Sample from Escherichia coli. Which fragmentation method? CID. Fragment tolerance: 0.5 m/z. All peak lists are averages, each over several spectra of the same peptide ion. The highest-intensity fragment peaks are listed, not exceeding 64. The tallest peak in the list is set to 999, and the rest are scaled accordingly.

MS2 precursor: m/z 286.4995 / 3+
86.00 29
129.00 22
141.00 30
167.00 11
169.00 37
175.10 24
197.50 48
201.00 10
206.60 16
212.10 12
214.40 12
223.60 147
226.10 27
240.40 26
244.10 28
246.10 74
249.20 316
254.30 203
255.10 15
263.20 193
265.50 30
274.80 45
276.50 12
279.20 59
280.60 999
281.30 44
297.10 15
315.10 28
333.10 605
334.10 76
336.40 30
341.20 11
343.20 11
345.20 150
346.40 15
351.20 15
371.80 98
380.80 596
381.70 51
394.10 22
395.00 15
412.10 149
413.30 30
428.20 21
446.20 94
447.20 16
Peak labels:
- 86.00: Imm-L/I
- 141.00: a2
- 169.00: b2
- 175.10: y1
- 223.60: y4²⁺
- 246.10: y2
- 254.30: b5-H2O²⁺ or y7³⁺
- 263.20: b5²⁺
- 280.60: precursor-H2O³⁺
- 315.10: y3-H2O
- 333.10: y3
- 345.20: y6²⁺
- 371.80: y7-H2O²⁺
- 380.80: y7²⁺
- 394.10: b4-H2O
- 412.10: b4
- 413.30: b4 isotope
- 428.20: y4-H2O
- 446.20: y4
- 447.20: y4 isotope
Proposed peptide: PADKISAR
Match confidence: 99%
Mods: none
Formula: C36H64N12O12
Calculated monoisotopic mass: 856.4767 Da
Order not fixed by the main ion series: D3-K4